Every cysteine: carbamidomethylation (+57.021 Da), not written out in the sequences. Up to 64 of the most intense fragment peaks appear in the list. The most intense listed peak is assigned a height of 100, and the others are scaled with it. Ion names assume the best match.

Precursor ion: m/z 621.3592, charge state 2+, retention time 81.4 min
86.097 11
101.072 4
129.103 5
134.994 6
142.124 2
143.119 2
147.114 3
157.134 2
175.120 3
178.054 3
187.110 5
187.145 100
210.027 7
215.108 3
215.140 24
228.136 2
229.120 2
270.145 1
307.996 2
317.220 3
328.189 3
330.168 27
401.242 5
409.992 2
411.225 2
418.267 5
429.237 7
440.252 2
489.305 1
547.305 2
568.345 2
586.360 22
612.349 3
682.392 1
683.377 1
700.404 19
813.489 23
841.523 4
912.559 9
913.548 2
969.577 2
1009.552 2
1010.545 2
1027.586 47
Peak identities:
- 147.114: y1
- 317.220: y3
- 418.267: y4
- 489.305: y5
- 586.360: y6
- 700.404: y7
- 813.489: y8
- 912.559: y9
- 1027.586: y10
- 215.140: b2
- 330.168: b3
- 429.237: b4
- 129.103: y1-H2O
- 401.242: y4-NH3
- 568.345: y6-H2O
- 682.392: y7-H2O
- 683.377: y7-NH3
- 411.225: b4-H2O
- 187.145: a2
- 228.136: int. IN
- 229.120: int. ID
- 270.145: int. PAT
- 328.189: int. IDV
- 440.252: int. PATGL
- 86.097: imm(L/I)
Candidate sequences:
#1 TIDVINPATGLK (99%)
Elemental formula: C55H96N14O18
Mass error: +0.9 ppm
Share of listed intensity explained: 85%
Cleavages seen: 9 of 11
Observed mass: 1240.704 Da

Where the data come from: Digestion: trypsin. Instrument of acquisition: Q Exactive.